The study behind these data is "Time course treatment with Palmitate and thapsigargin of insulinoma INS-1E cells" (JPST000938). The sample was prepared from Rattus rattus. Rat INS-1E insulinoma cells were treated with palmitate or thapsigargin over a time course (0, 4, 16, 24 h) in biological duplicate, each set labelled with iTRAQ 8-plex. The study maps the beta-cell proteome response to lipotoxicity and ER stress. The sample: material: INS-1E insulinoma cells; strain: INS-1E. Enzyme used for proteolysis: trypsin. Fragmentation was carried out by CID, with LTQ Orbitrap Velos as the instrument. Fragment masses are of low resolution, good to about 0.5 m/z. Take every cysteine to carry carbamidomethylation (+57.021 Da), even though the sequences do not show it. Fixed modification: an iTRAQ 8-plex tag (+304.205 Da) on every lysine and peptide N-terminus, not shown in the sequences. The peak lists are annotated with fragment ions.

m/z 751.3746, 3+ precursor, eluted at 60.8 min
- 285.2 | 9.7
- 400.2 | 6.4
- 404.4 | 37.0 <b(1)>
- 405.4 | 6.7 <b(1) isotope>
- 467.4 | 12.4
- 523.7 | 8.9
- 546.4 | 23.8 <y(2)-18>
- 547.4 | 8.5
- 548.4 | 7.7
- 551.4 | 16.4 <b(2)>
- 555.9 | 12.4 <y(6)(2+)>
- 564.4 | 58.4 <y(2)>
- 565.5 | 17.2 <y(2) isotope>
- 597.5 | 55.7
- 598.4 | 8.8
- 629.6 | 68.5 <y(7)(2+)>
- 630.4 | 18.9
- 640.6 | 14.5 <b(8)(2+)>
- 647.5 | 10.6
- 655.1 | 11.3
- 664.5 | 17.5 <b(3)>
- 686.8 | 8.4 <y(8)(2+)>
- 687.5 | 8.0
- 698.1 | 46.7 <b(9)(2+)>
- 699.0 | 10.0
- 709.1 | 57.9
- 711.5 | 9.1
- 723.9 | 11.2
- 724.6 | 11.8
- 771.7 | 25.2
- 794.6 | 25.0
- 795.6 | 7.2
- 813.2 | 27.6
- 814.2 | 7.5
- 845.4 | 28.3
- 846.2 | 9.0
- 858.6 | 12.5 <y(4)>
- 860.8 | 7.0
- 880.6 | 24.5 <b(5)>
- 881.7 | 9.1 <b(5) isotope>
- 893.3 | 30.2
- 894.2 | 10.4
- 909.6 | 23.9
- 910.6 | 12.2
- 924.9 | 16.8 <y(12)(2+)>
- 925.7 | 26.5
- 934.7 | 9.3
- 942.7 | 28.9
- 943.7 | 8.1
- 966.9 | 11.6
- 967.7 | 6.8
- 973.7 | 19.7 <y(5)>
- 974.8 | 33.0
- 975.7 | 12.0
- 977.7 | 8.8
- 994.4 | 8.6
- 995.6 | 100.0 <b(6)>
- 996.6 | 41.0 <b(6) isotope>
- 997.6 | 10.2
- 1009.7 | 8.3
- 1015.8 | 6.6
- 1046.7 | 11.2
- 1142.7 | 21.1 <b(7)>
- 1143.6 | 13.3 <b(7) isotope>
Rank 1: VFITDDFHDMM[Dioxidation]P[Oxidation]K (prob. 0.50); else VFITDDFHDM[Oxidation]M[Dioxidation]PK (prob. 0.35)
The fragments leave the site open.
Protein: Endoplasmin (Hsp90b1, Q66HD0); Precursor neutral mass: 2251.102 Da